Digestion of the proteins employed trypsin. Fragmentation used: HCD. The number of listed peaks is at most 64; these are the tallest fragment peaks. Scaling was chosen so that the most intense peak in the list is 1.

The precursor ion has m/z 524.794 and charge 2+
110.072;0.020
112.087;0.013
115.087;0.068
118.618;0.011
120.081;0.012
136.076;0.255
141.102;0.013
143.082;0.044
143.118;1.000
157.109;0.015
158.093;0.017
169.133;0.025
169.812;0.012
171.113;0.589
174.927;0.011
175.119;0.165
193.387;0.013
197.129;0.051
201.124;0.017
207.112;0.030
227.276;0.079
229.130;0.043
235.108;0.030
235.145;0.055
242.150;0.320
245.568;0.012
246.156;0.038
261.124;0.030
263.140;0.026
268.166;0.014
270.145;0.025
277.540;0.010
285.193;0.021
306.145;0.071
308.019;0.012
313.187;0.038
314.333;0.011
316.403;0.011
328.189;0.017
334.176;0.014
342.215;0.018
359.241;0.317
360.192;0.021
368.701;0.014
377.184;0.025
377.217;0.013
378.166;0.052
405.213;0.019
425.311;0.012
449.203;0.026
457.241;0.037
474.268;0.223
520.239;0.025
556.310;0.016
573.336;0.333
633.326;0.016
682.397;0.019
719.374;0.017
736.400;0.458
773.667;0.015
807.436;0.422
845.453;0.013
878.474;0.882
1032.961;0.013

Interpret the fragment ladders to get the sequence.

With m/z 524.794 and charge 2+, the precursor has a neutral mass of 1047.573 Da.

y ions read from the C-terminal end; the starting point is water plus a proton (19.018):
y1 175.119: +156.101 = R
y2 246.156: +71.037 = A
y3 359.241: +113.085 = L/I
y4 474.268: +115.027 = D
y5 573.336: +99.068 = V
y6 736.400: +163.064 = Y
y7 807.436: +71.036 = A
y8 878.474: +71.038 = A
What remains between the final y ion and the whole peptide (MH+)? 170.11 = a mass that would fit A + V, or G + L/I

The b ions, taken from the N-terminus, build up from a proton (1.007):
b2 171.113: +170.106 = a mass that would fit A + V, or G + L/I
b3 242.150: +71.037 = A
b4 313.187: +71.037 = A

Sequence with mass gaps: [170.106 Da]AAYVDLAR. I and L are not distinguished.

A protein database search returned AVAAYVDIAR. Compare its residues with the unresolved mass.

AV weighs 170.106, for the gap of 170.106.
The peptide's calculated mass is 1047.571 Da.

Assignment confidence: almost certain
Peak identities: 175.119 y1+, 246.156 y2+, 359.241 y3+, 474.268 y4+, 573.336 y5+, 736.400 y6+, 368.701 y6++, 807.436 y7+, 878.474 y8+, 171.113 b2+, 242.150 b3+, 313.187 b4+, 157.109 y1-H2O+, 158.093 y1-NH3+, 229.130 y2-NH3+, 342.215 y3-NH3+, 457.241 y4-NH3+, 556.310 y5-NH3+, 719.374 y6-NH3+, 360.192 y6-NH3++, 143.118 a2+, 285.193 a4+, 115.087 int. AA-CO, 143.082 int. AA, 207.112 int. AY-CO, 235.108 int. AY, 235.145 int. YV-CO, 263.140 int. YV, 306.145 int. AAY, 328.189 int. VDI, 334.176 int. AYV, 378.166 int. YVD, 405.213 int. VAAY, 449.203 int. AYVD, 112.087 immonium R-NH3, 136.076 immonium Y